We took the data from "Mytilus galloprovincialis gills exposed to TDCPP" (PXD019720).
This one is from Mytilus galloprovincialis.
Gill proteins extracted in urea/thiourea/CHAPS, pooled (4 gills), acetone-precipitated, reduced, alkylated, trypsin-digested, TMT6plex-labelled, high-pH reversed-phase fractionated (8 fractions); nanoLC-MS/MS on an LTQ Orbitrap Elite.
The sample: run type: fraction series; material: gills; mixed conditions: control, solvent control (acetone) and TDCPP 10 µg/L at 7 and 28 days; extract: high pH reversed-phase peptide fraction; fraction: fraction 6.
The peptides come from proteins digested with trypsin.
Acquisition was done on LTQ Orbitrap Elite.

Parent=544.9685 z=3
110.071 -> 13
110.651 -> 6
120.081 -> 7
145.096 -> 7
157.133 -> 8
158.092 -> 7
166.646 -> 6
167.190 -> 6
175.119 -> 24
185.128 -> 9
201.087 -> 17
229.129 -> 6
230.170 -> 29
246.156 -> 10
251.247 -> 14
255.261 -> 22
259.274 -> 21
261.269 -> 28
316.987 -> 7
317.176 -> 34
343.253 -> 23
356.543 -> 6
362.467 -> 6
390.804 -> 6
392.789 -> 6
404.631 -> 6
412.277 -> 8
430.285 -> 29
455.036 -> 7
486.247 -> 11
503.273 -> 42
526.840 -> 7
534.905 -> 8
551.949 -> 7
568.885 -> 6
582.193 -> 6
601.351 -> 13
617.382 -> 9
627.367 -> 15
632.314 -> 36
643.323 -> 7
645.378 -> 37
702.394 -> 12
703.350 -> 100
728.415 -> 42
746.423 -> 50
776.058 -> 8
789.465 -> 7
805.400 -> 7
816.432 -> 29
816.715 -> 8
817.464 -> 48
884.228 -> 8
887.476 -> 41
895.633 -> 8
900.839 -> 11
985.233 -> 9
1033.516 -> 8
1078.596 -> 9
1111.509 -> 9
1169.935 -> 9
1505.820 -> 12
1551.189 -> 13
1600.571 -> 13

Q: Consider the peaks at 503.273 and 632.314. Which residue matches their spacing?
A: Delta = 129.041; match: glutamate (E) (residue mass 129.043).

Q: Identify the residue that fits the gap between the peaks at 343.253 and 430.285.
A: Observed difference: 87.032. Matching residue: serine (S). Residue mass: 87.032.

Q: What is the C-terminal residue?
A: Arginine (R).

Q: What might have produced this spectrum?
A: [TMT6plex]-LSNTTAIAEAWAR
Estimated probability: 99%

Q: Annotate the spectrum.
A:
ion	m/z
y1	175.119
y2	246.156
y4	503.273
y5	632.314
y6	703.350
y7	816.432
y8	887.476
b1	343.253
b2	430.285
b4	645.378
b5	746.423
b6	817.464
y1-NH3	158.092
y2-NH3	229.129
y4-NH3	486.247
b2-H2O	412.277
b4-H2O	627.367
b5-H2O	728.415
a4	617.382
a6	789.465
internal-AI-CO	157.133
internal-AI	185.128
internal-AE	201.087
whole tag	230.170

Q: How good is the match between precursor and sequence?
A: We calculate m/z 544.9684, so the error is +0.2 ppm.

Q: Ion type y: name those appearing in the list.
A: y1, y2, y4, y5, y6, y7 and y8.